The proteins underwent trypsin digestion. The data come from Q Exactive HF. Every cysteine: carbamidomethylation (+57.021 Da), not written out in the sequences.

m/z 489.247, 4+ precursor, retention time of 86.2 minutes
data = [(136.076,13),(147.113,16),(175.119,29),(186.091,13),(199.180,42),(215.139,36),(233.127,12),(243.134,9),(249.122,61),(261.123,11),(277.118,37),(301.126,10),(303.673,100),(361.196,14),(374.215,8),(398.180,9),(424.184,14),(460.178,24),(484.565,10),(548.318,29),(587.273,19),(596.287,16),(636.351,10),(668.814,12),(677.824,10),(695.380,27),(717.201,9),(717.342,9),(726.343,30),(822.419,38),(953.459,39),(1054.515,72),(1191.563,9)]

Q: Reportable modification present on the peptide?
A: No modifications to list.

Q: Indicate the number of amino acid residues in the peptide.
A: Residues: 15.

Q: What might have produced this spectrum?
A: FEILPYHTMGEFKWR
Reliability: confident, 99%

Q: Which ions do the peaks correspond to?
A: 136.076 = imm(Y), 175.119 = y1+, 215.139 = internal EI-CO, 233.127 = internal PY-CO, 243.134 = internal EI, 249.122 = a2+, 261.123 = internal PY, 277.118 = b2+, 301.126 = internal YH, 361.196 = y2+, 398.180 = internal PYH, 484.565 = y11+++, 587.273 = y9-H2O++, 596.287 = y9++, 636.351 = y4+, 668.814 = y10-H2O++, 677.824 = y10++, 717.342 = y11-H2O++, 726.343 = y11++, 822.419 = y6+, 953.459 = y7+, 1054.515 = y8+, 1191.563 = y9+

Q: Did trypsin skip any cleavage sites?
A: 1, on the C-terminal side of K13.

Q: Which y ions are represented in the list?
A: y1, y2, y4, y6, y7, y8, y9, y10 and y11.

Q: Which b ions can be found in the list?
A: b2.

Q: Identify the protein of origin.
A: Pyruvate formate-lyase-activating enzyme (act, O68575), residues 209 to 223.